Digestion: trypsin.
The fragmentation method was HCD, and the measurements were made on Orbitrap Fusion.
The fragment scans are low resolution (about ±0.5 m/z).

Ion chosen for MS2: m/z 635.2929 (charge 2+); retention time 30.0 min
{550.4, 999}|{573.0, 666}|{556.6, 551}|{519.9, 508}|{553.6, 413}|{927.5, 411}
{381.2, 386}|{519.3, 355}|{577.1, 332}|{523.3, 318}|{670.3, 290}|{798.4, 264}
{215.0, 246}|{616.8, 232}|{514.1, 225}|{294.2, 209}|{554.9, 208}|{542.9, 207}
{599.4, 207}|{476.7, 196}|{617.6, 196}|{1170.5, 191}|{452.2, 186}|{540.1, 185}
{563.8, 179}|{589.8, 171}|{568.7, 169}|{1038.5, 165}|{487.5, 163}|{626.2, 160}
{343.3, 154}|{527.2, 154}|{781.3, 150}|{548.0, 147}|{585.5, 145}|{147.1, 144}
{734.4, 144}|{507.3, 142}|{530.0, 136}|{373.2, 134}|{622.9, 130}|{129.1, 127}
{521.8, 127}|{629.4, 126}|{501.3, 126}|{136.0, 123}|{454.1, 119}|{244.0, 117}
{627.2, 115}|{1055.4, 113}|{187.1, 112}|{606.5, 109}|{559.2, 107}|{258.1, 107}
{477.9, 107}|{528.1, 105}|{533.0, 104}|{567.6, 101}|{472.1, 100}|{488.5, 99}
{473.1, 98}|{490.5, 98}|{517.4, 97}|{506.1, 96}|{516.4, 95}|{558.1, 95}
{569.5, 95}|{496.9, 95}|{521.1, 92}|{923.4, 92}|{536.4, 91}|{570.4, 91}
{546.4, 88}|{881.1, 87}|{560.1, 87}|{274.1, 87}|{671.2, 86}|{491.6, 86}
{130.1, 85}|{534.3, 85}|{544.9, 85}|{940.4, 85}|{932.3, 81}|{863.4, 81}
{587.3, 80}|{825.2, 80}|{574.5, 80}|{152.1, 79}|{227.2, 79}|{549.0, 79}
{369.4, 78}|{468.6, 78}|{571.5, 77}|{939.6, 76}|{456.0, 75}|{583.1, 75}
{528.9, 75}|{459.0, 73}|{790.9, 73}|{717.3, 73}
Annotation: 147.1 y1+, 294.2 y2+, 381.2 y3+, 452.2 y4+, 523.3 y5+, 670.3 y6+, 798.4 y7+, 927.5 y8+, 1055.4 y9+, 1170.5 y10+, 215.0 b2+, 343.3 b3+, 472.1 b4+, 129.1 y1-H2O+, 519.3 y9-H2O++, 583.1 b5-NH3+, 187.1 a2+, 626.2 prec-H2O++, 671.2 y6+ isotope
Best match: VDQEQM[Oxidation]AASFK (confident, 99%)
Mods: oxidation on M6
Chemical formula: C53H84N14O20S
Calculated monoisotopic mass: 1268.5707 Da
Precursor error: +0.4 ppm
Share of listed intensity explained: 24%
Cleavages seen: 10 of 10
Precursor neutral mass: 1268.571 Da